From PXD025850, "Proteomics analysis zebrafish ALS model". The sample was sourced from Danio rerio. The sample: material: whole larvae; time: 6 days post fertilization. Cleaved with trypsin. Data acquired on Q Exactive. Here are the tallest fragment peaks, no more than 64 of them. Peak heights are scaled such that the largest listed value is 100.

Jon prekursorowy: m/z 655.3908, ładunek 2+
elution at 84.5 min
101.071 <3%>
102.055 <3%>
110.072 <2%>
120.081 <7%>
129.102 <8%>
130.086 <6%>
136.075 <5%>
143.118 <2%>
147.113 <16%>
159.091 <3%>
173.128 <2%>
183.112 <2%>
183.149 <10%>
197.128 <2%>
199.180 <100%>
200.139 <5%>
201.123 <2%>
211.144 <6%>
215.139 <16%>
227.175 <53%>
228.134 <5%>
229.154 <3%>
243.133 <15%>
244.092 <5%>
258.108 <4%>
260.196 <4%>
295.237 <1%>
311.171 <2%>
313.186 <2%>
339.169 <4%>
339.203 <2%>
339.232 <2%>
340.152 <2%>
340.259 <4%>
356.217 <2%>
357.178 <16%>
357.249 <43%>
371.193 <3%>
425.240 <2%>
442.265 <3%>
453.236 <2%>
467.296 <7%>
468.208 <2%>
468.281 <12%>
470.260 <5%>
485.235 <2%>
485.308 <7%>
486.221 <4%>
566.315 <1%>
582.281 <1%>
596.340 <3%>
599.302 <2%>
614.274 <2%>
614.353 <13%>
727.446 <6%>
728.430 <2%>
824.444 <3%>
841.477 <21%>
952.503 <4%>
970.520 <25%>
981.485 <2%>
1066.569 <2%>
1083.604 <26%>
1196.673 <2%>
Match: LIIENIEQPIK
Reliability: tentative
Other candidates: LIIENIEQPLK (tentative)
I/L variants: identical fragment masses.
Fragment assignments (first sequence): 101.071: imm. Q, 102.055: imm. E, 129.102: y1-18, 130.086: y1-17, 147.113: y1, 183.149: int(PI-28), 199.180: a2, 200.139: int(NI-28), 211.144: int(PI), 215.139: int(IE-28), 227.175: b2, 228.134: int(NI), 243.133: int(IE), 244.092: int(EN), 258.108: int(EQ), 260.196: y2, 339.203: int(QPI), 340.259: b3, 356.217: int(IIE), 357.178: int(IEN), 357.249: y3, 371.193: int(IEQ), 467.296: y4-18, 468.281: y4-17, 470.260: int(IIEN), 485.235: int(NIEQ), 485.308: y4, 486.221: int(ENIE), 566.315: b5-17, 596.340: y5-18, 614.353: y5, 824.444: y7-17, 841.477: y7, 952.503: y8-18, 970.520: y8, 1066.569: y9-17, 1083.604: y9